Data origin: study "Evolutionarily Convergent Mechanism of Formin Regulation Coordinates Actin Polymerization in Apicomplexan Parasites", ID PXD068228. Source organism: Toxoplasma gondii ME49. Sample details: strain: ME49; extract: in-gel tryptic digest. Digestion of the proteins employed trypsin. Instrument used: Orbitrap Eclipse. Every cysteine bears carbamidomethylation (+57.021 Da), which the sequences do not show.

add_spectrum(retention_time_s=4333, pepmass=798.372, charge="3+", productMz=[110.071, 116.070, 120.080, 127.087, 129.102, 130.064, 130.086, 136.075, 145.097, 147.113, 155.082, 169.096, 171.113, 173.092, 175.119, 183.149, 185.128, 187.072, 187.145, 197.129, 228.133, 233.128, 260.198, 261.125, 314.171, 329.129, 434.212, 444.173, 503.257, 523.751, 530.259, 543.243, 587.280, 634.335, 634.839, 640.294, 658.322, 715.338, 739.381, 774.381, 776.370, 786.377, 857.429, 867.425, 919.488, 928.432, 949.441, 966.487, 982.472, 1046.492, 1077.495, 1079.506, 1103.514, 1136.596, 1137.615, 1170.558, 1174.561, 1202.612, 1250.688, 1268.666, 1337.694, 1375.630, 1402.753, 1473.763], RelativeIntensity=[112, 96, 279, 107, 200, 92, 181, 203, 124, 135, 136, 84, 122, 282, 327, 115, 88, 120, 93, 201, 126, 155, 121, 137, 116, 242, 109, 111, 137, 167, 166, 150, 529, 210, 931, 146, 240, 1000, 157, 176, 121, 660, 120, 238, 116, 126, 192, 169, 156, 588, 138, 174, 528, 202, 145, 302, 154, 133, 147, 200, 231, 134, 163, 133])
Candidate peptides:
1) GEEGAVLAGSFGGSAGPYAGAGPEER: firm
Modified residues: none
Formula: C102H153N29O38
Theoretical neutral mass: 2392.0931 Da
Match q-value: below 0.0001
Organism: Toxoplasma gondii
Neutral mass: 2392.094 Da
Order not shown by the fragments: G1-E2, E3-A5, L7-F11, G12-S14, P23-E25
Identified fragments: [(120.080, "immonium F"), (127.087, "int(GP-CO)"), (136.075, "immonium Y"), (155.082, "int(GP)"), (171.113, "int(AV)"), (175.119, "y1"), (185.128, "int(LA)"), (187.072, "b2"), (228.133, "int(GAV)"), (233.128, "int(PY-CO)"), (261.125, "int(PY)"), (444.173, "b5"), (523.751, "y10(2+)"), (530.259, "y4"), (543.243, "b6"), (587.280, "y5"), (658.322, "y6"), (715.338, "y7"), (786.377, "y8"), (949.441, "y9"), (1046.492, "y10"), (1103.514, "y11"), (1174.561, "y12"), (1375.630, "y15")]